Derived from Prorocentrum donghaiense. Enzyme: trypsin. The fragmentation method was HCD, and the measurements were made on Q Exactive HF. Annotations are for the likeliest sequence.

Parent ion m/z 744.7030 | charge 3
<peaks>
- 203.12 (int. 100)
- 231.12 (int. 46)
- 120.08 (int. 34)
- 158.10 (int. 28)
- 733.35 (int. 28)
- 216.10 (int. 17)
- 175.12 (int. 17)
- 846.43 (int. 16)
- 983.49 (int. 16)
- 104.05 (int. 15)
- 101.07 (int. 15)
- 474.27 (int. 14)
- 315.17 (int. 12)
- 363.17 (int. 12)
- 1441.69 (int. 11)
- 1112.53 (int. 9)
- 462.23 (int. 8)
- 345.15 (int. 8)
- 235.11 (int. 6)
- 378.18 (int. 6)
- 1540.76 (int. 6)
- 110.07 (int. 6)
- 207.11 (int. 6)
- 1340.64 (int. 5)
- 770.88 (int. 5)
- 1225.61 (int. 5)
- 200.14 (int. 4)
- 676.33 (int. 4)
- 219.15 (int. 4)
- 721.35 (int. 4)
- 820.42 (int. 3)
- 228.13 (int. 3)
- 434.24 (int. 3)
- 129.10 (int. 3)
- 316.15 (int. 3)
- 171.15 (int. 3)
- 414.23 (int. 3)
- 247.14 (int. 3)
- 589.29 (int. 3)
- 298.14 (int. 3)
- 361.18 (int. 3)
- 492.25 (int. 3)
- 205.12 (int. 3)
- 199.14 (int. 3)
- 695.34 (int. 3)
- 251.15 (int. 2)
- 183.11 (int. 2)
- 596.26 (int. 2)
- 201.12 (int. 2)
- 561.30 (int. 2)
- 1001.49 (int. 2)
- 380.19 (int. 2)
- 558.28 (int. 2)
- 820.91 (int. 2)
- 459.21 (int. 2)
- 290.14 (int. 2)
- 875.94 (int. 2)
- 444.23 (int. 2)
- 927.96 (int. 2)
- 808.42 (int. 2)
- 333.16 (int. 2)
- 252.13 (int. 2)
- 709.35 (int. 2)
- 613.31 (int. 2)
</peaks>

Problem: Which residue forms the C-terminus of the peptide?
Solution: Arginine, written R.

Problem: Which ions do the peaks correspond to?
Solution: [(175.12, "y1+"), (290.14, "y2+"), (361.18, "y3+"), (474.27, "y4+"), (589.29, "y5+"), (676.33, "y6+"), (733.35, "y7+"), (846.43, "y8+"), (983.49, "y9+"), (492.25, "y9++"), (1112.53, "y10+"), (1225.61, "y11+"), (613.31, "y11++"), (1340.64, "y12+"), (1441.69, "y13+"), (721.35, "y13++"), (1540.76, "y14+"), (770.88, "y14++"), (820.42, "y15++"), (927.96, "y17++"), (1001.49, "y18++"), (231.12, "b2+"), (378.18, "b3+"), (875.94, "y16-NH3++"), (203.12, "a2+"), (171.15, "internal VV-CO"), (183.11, "internal VT-H2O"), (199.14, "internal VV"), (200.14, "internal QV-CO"), (201.12, "internal VT"), (207.11, "internal FS-CO"), (216.10, "internal SQ"), (219.15, "internal VF-CO"), (228.13, "internal QV"), (235.11, "internal FS"), (247.14, "internal VF"), (251.15, "internal HL"), (298.14, "internal VTD-H2O"), (315.17, "internal SQV"), (316.15, "internal VTD"), (345.15, "internal FSQ-H2O"), (363.17, "internal FSQ"), (380.19, "internal LEH"), (414.23, "internal SQVV"), (459.21, "internal TDLE"), (462.23, "internal VFSQ"), (101.07, "Q immonium"), (104.05, "M immonium"), (110.07, "H immonium"), (120.08, "F immonium")]

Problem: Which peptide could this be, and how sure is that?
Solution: MVFSQVVTDLEHLGSDLADR
How sure: firm, 99%

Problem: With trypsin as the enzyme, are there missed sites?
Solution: None present.

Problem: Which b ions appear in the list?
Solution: b2 and b3.